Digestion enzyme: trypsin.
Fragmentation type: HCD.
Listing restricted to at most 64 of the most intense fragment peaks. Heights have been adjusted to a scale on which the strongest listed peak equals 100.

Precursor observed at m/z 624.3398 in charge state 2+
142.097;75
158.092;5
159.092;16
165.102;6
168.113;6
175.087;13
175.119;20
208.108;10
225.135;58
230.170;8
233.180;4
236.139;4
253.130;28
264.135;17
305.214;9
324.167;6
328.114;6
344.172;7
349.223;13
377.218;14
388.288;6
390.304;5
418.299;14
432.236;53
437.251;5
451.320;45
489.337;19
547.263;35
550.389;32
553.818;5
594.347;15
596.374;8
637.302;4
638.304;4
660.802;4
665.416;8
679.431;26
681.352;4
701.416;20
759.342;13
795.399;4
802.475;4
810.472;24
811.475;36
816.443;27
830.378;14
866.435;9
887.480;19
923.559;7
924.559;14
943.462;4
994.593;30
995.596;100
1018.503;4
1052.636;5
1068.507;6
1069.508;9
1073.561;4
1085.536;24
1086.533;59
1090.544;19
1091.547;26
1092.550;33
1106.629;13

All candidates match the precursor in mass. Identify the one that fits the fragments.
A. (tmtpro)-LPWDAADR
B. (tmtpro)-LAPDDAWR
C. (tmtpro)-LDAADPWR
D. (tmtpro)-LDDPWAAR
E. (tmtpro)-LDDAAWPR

Option B, (tmtpro)-LAPDDAWR. The b and y ion matches total 6 for A, 11 for B, 5 for C, 4 for D and 4 for E.

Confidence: very strong
Identified fragments:
ion	m/z
y1-17	158.092
imm(W)	159.092
y1	175.119
whole tag	305.214
int(PDD)	328.114
y2-17	344.172
a1	390.304
b1	418.299
y3	432.236
b2	489.337
y4	547.263
b4	701.416
y6	759.342
b5	816.443
y7	830.378
b6	887.480
b7	1073.561